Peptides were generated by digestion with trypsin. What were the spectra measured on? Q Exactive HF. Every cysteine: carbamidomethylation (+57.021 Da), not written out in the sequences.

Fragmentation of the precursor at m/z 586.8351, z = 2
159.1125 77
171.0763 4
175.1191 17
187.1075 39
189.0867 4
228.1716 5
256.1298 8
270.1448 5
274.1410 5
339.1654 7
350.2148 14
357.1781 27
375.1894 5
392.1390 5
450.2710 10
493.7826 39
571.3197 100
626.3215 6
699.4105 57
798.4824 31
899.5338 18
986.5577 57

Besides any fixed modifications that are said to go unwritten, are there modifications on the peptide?
No.

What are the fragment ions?
175.1191 [y1 +R], 571.3197 [y5], 350.2148 [y6²⁺ +K], 798.4824 [y7 +V], 899.5338 [y8 +T], 450.2710 [y8²⁺], 986.5577 [y9 +S], 493.7826 [y9²⁺], 187.1075 [b2 +SV], 274.1410 [b3 +S], 375.1894 [b4 +T], 699.4105 [b7 +VKP], 256.1298 [b3-H2O], 357.1781 [b4-H2O], 159.1125 [a2], 171.0763 [int. ST-H2O], 189.0867 [int. ST], 228.1716 [int. VK]

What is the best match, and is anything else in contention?
SVSTVKPLGER
Conf.: very high, 99%
Other contenders: nothing close

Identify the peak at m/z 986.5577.
At m/z 986.5577: y9, corresponding to the last 9 residues (STVKPLGER), charge 1+.

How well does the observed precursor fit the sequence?
Using the theoretical m/z of 586.8353, one obtains an error of -0.4 ppm.

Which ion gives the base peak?
The ion at m/z 571.3197 is y5, corresponding to the last 5 residues (PLGER), charge 1+.